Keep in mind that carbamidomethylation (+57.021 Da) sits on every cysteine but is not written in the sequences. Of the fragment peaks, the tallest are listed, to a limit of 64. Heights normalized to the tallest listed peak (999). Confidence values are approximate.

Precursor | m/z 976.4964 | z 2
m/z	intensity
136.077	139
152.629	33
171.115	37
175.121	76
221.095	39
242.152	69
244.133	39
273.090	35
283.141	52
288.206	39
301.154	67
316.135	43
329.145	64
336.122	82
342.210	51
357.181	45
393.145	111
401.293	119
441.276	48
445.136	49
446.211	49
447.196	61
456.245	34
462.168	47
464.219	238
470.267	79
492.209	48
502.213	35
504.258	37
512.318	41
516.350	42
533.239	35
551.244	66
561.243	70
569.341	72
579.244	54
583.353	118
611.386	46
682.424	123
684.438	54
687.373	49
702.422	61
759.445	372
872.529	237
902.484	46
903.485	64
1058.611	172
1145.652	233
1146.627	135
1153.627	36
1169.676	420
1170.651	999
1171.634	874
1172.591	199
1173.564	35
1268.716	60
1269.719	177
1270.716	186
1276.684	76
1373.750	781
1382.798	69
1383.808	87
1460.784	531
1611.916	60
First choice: YGDGVSPMSWIGSVDILR, high, 99%
Modifications: none
Theoretical neutral mass: 1950.9509 Da
Mass error: +14.0 ppm
Bond coverage: 14 of 17
From protein: Protein-glutamine gamma-glutamyltransferase 2 (TGM2, P21980)
Position in protein: 245-262
Taxon: Homo sapiens
Precursor neutral mass: 1950.978 Da
Identified fragments: 136.077 -> immonium Y; 175.121 -> y1; 221.095 -> b2; 244.133 -> int. GVS; 288.206 -> y2; 316.135 -> int. SPM; 336.122 -> b3; 393.145 -> b4; 401.293 -> y3; 441.276 -> int. VDIL; 464.219 -> a5; 492.209 -> b5; 561.243 -> b6-H2O; 579.244 -> b6; 687.373 -> y12^2+; 702.422 -> y6; 759.445 -> y7; 872.529 -> y8; 1058.611 -> y9; 1145.652 -> y10; 1276.684 -> y11; 1373.750 -> y12; 1460.784 -> y13

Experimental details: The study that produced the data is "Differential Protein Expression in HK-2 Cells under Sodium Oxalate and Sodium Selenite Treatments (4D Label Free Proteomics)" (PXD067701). The origin of the sample is Homo sapiens. Sample details: strain: HK-2; material: cells. Digestion was done with trypsin. Measured on Q Exactive (HCD).